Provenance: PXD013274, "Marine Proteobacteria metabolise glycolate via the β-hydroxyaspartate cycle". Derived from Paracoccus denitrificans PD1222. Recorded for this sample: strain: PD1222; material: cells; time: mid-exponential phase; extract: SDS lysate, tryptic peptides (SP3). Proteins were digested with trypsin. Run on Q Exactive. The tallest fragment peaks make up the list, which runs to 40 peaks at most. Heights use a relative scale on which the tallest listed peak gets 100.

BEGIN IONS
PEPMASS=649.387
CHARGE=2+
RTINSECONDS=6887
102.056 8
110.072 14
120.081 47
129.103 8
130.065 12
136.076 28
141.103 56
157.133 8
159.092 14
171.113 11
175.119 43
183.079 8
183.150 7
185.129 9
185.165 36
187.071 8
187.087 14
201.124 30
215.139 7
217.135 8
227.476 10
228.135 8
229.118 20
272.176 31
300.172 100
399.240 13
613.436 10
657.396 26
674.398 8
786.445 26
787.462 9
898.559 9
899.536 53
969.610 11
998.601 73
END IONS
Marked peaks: 175.119: y1 +R | 657.396: y5 | 786.445: y6 +E | 899.536: y7 +L | 998.601: y8 +V | 300.172: b2 +LW | 399.240: b3 +V | 272.176: a2 | 102.056: imm E | 159.092: imm W
ID: LWVLEQLIQR
How sure: almost certain
Modified residues: none
Monoisotopic mass: 1296.7554 Da
Intensity explained: 49%
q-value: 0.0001
Protein's organism: Paracoccus denitrificans
Residues whose order the peaks leave open: L1-W2, Q6-Q9